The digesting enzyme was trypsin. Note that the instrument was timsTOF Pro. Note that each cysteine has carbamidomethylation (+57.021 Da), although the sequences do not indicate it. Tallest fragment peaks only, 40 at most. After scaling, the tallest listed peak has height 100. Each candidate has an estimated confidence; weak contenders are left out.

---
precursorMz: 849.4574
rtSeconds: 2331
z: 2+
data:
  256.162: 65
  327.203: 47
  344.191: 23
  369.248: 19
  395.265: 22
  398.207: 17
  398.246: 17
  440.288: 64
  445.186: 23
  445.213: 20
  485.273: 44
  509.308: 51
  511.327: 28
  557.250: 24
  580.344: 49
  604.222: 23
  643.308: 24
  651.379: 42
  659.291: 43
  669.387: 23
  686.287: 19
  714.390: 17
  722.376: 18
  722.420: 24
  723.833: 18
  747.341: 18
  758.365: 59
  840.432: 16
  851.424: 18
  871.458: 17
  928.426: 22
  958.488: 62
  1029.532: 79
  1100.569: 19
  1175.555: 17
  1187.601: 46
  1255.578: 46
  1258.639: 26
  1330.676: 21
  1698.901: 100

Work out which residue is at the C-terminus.
Lysine [K].

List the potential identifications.
AALLAASAASLVNADDPK
Estimated confidence: high

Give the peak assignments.
256.162 -> b3; 327.203 -> int. LVN; 369.248 -> b4; 440.288 -> b5; 511.327 -> b6; 580.344 -> b7-H2O; 651.379 -> b8-H2O; 659.291 -> y6; 669.387 -> b8; 722.420 -> b9-H2O; 758.365 -> y7; 871.458 -> y8; 958.488 -> y9; 1029.532 -> y10; 1100.569 -> y11; 1187.601 -> y12; 1258.639 -> y13

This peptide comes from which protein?
HemY domain membrane protein (CCNA_00073, A0A0H3C3P8), residues 229 to 246.

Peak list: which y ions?
y6, y7, y8, y9, y10, y11, y12 and y13.

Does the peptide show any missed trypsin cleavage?
There are none.

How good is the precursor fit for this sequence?
A theoretical m/z of 849.4571 puts the error at +0.4 ppm.